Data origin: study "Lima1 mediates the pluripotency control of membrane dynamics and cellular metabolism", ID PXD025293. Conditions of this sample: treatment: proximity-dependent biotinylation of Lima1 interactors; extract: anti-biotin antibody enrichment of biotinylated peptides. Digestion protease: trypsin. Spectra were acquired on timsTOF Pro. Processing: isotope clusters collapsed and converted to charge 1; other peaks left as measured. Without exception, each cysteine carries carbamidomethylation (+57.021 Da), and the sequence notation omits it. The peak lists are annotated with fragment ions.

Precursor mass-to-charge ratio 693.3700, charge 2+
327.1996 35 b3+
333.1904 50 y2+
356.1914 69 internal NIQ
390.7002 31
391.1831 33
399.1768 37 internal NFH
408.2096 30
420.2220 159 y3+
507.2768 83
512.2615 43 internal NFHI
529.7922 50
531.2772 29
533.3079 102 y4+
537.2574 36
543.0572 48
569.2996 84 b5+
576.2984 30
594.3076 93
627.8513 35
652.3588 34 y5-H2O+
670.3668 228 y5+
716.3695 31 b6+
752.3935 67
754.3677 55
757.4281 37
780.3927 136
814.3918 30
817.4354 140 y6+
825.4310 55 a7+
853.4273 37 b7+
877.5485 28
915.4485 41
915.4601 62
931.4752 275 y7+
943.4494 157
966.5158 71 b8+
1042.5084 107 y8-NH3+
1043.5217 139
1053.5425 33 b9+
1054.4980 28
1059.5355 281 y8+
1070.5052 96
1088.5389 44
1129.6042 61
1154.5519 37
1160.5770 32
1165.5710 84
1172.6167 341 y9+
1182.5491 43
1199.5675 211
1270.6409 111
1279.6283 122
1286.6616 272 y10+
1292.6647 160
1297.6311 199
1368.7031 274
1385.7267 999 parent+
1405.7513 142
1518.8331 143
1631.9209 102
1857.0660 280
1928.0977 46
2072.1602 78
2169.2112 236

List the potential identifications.
VNIQNFHISWK
Match confidence: 0.99

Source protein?
Alpha-actinin-1 (Actn1, Q7TPR4), residues 164 to 174.